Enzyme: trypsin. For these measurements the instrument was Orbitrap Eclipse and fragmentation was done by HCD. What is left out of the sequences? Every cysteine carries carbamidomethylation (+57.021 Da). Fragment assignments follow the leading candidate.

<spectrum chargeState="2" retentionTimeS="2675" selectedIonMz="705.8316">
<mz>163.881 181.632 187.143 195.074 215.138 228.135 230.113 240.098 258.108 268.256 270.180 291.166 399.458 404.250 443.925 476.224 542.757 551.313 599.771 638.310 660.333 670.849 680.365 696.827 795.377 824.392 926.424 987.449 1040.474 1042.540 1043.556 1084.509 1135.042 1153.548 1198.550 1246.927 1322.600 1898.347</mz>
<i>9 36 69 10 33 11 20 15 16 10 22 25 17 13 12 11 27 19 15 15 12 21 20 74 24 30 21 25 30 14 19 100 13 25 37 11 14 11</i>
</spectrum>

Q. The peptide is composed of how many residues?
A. Peptide length = 12 residues.

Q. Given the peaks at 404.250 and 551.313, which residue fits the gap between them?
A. gap=147.063; residue=phenylalanine (F); residue mass=147.068

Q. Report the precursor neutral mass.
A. (m/z − 1.00728) × 2 = 1409.649 Da.

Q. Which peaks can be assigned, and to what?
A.
ion	m/z
prec-H2O^2	696.827
y9	1040.474
y3	291.166
y10	1153.548
y7	795.377
y8	926.424
a2	230.113
y6	680.365
y5	551.313
b2	258.108
b2-H2O	240.098
y4	404.250

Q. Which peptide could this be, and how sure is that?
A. QELNMDEFIGSK
ID confidence: secure

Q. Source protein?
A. Cerevisin (PRB1, P09232), residues 606 to 617.

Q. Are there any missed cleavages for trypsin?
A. There are none.

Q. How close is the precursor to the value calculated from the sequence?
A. m/z calculated: 705.8321. Resulting error: -0.7 ppm.